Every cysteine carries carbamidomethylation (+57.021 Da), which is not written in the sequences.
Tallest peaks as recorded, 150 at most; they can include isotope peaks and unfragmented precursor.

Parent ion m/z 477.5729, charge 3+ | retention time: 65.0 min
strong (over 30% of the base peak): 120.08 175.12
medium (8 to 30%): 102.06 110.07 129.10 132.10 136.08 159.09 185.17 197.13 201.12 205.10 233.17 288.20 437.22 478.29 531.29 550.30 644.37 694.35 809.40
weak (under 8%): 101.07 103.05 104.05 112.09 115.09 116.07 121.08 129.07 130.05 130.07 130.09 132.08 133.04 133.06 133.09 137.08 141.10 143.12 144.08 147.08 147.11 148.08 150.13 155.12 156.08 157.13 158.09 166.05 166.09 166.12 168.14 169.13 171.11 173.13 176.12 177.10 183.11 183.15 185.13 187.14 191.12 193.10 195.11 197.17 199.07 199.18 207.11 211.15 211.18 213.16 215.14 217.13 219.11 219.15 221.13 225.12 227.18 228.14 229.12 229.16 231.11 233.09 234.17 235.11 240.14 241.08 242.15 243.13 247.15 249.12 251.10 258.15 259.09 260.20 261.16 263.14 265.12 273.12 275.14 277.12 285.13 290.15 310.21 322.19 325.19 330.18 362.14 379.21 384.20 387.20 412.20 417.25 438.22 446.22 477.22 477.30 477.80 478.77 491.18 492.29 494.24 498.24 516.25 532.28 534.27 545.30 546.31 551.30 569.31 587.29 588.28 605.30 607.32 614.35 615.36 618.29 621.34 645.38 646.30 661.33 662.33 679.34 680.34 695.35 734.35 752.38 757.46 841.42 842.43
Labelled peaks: 175.12 [y(1) +R]; 290.15 [y(2) +D]; 437.22 [y(3) +F]; 219.11 [y(3)++]; 550.30 [y(4) +L]; 679.34 [y(5) +E]; 277.12 [b(2) +EF]; 534.27 [b(4) +KE]; 605.30 [b(5) +A]; 752.38 [b(6) +F]; 158.09 [y(1)-NH3]; 273.12 [y(2)-NH3]; 532.28 [y(4)-H2O]; 661.33 [y(5)-H2O]; 809.40 [y(6)-NH3]; 387.20 [b(3)-H2O]; 516.25 [b(4)-H2O]; 587.29 [b(5)-H2O]; 734.35 [b(6)-H2O]; 102.06 [a(1)]; 249.12 [a(2)]; 112.09 [imm(R-NH3)]; 120.08 [imm(F)]; 121.08 [imm(F) isotope]; 176.12 [y(1) isotope]; 438.22 [y(3) isotope]; 551.30 [y(4) isotope]; 588.28 [b(5)-H2O isotope]; 662.33 [y(5)-H2O isotope]; 680.34 [y(5) isotope]
Candidate sequences: {"EFKEAFELFDR": 0.99}
Mods: none | Molecular formula: C67H95N15O20 | Calculated mass: 1429.6878 Da | Explained intensity: 35% | Bonds covered: 8 of 10 | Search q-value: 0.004 | Precursor neutral mass: 1429.697 Da | Cleavage: one end was not made by the enzyme

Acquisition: The sample was obtained from Homo sapiens. Recorded for this sample: strain: SK-MEL-103; material: cells; treatment: bait: FLAG-S-NRAS Q61R; extract: tandem affinity purification (anti-FLAG then S-protein). Enzymatic digestion was performed using trypsin. Fragment spectra were generated by HCD and measured on Q Exactive.